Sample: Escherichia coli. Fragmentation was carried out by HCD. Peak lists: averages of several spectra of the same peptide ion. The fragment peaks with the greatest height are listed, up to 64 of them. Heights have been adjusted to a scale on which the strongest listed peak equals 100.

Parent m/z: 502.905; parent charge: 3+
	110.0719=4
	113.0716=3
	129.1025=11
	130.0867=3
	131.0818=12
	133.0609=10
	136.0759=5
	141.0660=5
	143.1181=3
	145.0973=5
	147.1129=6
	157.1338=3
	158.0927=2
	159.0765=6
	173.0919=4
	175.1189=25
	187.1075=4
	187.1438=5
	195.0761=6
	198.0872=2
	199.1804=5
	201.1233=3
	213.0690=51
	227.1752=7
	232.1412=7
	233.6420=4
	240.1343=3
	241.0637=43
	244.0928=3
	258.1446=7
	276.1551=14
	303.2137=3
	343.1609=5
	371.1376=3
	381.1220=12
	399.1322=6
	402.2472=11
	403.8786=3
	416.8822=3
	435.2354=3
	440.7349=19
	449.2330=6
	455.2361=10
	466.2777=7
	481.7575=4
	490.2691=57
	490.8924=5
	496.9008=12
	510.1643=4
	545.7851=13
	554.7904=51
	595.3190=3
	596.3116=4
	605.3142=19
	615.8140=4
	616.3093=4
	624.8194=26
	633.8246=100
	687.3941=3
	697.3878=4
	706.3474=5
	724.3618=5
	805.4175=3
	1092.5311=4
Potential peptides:
1. C(+39.99)PGTEVREEYKR (0.99)
Calculated mass: 1505.6933 Da; Intensity explained: 75%; Backbone bonds with an ion: 11 of 11; From protein: Ketol-acid reductoisomerase (NADP(+)) (ilvC, P05793); Taxon: Escherichia coli
Peak annotations:
y10(2+)	633.8246
y7(2+)	490.2691
a2	213.0690
y8(2+)	554.7904
b2	241.0637
y10-H2O(2+)	624.8194
y1	175.1189
y9(2+)	605.3142
y6(2+)	440.7349
y8-H2O(2+)	545.7851
b4-H2O	381.1220
parent-H2O(3+)	496.9008
int(GT-CO)	131.0818
y11(3+)	455.2361
y3	466.2777
b4	399.1322
int(GT)	159.0765
int(GT-H2O)	141.0660
y5-H2O	706.3474
imm(Y)	136.0759
y5	724.3618
b5-H2O	510.1643
y7-NH3(2+)	481.7575
y3(2+)	233.6420
y9-H2O(2+)	596.3116
y9(3+)	403.8786
y4	595.3190
a4	371.1376
y2	303.2137
y1-NH3	158.0927